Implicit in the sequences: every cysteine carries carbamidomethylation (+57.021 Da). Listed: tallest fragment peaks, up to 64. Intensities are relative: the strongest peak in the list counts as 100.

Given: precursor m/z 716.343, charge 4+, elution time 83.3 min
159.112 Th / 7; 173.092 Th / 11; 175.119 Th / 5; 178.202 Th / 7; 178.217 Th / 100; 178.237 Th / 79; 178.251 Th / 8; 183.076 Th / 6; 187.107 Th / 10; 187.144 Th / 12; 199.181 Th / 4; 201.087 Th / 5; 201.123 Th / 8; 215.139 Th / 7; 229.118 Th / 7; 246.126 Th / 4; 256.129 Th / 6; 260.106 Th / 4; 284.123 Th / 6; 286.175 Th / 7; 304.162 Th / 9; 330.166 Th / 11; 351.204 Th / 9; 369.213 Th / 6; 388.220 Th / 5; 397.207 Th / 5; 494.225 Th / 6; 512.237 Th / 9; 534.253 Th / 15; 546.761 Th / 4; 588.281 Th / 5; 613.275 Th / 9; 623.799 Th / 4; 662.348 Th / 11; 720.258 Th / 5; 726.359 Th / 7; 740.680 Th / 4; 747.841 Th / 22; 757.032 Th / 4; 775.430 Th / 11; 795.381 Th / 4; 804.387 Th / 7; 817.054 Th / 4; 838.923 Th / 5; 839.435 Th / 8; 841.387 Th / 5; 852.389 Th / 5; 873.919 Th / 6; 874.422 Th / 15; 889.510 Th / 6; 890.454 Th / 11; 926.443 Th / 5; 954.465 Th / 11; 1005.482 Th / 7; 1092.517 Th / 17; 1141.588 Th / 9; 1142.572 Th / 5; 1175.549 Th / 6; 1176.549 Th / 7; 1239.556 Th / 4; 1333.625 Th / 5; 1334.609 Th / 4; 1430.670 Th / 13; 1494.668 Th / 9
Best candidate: EATLDILTTHCIPSAM[+15.9949]SDDLKTEER
Confidence in the match: confident, 99%
Close rivals: none found
Molecular formula: C118H196N32O46S2 | Explained intensity: 39% | Bond coverage: 13 of 24 | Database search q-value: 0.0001
Peak labels: 175.12 y1, 304.16 y2, 534.25 y4, 662.35 y5, 775.43 y6, 388.22 y6++, 890.45 y7, 1005.48 y8, 1092.52 y9, 546.76 y9++, 1239.56 y10, 1494.67 y13, 747.84 y13++, 804.39 y14++, 740.68 y19+++, 201.09 b2, 1175.55 y10-CH4SO, 1333.63 y12-CH4SO, 1430.67 y13-CH4SO, 795.38 y14-H2O++, 183.08 b2-H2O, 284.12 b3-H2O, 397.21 b4-H2O, 512.24 b5-H2O, 173.09 a2, 256.13 int. PSA, 286.18 int. ATL, 330.17 int. TLD, 369.21 int. IPSA, 1176.55 y10-CH4SO 13C

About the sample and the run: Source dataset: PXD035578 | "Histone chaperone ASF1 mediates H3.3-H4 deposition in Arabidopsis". Species sampled: Arabidopsis thaliana. The sample: strain: Col-0; method: IP-MS, 140 min gradient, Orbitrap. For digestion, trypsin was used. The method of fragmentation was HCD.